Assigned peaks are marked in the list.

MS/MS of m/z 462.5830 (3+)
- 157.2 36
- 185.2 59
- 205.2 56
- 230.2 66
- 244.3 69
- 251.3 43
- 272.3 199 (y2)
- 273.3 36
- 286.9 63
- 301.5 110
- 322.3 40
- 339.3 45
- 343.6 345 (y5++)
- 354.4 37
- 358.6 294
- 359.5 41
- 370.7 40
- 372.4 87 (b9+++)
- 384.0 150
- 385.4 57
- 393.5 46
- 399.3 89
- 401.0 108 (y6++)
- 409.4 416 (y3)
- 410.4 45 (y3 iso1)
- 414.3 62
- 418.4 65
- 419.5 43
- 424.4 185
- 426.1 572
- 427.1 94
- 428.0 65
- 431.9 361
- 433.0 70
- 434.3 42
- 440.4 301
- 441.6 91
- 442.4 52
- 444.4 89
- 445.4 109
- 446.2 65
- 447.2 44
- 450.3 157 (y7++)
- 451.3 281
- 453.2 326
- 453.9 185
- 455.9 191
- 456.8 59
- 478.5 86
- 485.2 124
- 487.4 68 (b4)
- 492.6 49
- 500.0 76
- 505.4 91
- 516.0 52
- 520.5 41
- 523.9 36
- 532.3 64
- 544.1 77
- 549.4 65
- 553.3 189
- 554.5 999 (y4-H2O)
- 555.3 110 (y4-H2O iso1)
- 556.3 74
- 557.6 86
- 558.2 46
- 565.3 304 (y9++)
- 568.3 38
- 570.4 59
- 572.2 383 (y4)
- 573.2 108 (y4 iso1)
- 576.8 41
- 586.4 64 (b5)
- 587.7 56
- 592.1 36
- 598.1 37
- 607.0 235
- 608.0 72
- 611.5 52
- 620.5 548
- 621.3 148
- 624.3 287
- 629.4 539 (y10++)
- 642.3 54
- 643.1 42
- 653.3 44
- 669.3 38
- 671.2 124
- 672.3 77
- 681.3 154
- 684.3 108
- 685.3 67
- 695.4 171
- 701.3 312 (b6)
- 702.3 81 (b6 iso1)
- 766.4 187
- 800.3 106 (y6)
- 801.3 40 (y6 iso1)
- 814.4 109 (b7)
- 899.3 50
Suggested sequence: KQMVVDIYHPR [high, 99%]
PTMs: none | Chemical formula: C62H100N18O16S | Precursor mass error: -1.0 ppm | Matched intensity: 35% | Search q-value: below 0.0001 | Source protein: 40S ribosomal protein S24 (BEMITA_LOCUS1846, A0A9P0A1F7) | Location: 74-84 | Organism: Bemisia tabaci | Neutral mass: 1384.727 Da | Order not fixed by the main ion series: M3-V4, P10-R11

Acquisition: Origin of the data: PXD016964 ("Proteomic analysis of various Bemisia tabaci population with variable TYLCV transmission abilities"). This one is from Bemisia tabaci. The sample: material: whole adult insects; medium: cotton seedlings. The protease here was trypsin. The data come from LTQ Orbitrap Velos. Expect fragment mass errors of up to 0.5 m/z.